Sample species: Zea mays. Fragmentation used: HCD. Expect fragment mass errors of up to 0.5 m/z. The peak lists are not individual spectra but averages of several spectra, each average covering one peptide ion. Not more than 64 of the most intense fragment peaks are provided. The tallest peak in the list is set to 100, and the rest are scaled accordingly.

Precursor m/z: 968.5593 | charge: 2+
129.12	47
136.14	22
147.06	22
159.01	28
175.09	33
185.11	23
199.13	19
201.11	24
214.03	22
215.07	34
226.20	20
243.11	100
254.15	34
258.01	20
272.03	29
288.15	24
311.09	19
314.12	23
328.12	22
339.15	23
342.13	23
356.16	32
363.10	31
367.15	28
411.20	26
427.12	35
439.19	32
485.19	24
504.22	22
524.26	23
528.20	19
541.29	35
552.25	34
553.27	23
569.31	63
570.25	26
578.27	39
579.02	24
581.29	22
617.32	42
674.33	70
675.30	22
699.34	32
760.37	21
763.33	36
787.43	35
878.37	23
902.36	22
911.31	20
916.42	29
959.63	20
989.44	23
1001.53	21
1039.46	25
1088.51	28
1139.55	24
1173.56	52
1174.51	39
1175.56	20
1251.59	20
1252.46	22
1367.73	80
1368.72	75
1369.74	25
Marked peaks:
mz,ion
147.06,y1
363.10,y3
674.33,y6
787.43,y7
902.36,y8
1001.53,y9
1367.73,y13
243.11,b2
342.13,b3
569.31,b5
129.12,y1-H2O
226.20,b2-NH3
439.19,b4-NH3
552.25,b5-NH3
215.07,a2
314.12,a3
541.29,a5
959.63,precursor-H2O++
570.25,b5 iso1
675.30,y6 iso1
1368.72,y13 iso1
Likeliest peptide: KNVNLPGVIVDLPTLTDK [confident, 99%]
Modifications: none
Formula: C87H150N22O27
Monoisotopic mass: 1935.1041 Da
Explained intensity: 42%
Backbone bonds with an ion: 9 of 17
Order taken from the database: K1-N2, N4-L5, P6-I9, P13-L15, T16-D17